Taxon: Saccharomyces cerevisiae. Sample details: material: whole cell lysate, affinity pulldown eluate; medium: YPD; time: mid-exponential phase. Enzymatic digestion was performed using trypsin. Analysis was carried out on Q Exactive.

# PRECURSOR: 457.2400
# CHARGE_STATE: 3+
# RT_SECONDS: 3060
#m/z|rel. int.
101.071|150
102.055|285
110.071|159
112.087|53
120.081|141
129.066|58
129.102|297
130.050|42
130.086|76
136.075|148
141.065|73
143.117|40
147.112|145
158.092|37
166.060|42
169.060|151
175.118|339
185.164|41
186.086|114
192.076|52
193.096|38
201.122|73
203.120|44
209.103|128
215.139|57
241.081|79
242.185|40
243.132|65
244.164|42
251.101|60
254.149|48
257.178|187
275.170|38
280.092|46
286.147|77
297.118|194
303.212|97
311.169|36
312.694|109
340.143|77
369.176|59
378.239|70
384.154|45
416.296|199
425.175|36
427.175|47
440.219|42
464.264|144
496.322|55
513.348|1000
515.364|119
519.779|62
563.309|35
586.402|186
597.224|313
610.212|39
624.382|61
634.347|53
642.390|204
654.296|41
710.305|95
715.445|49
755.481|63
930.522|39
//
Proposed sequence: QGQEGDIEPLKR (99%)
Molecular formula: C57H96N18O21; Calculated mass: 1368.6997 Da; Mass error: -1.1 ppm; Share of listed intensity explained: 61%; Bonds covered: 8 of 11; Source protein: Ubiquitin carboxyl-terminal hydrolase 2 (UBP2, Q01476); Stretches of unproven order: Q1-G2, Q3-E4, G5-D6
Assigned peaks: {"y1": 175.118, "y2": 303.212, "y3": 416.296, "y4": 513.348, "y4^2": 257.178, "y5": 642.390, "y6": 755.481, "y6^2": 378.239, "y8^2": 464.264, "b2": 186.086, "y4-NH3": 496.322, "y5-H2O": 624.382, "y5-H2O^2": 312.694, "y9-H2O^2": 519.779, "b2-NH3": 169.060, "b3-NH3": 297.118, "b4-H2O": 425.175, "b6-H2O": 597.224, "b7-H2O": 710.305, "a1": 101.071, "a2": 158.092, "a3": 286.147, "internal-IE-CO": 215.139, "internal-LK": 242.185, "internal-IE": 243.132, "Imm-E": 102.055, "Imm-R-NH3": 112.087}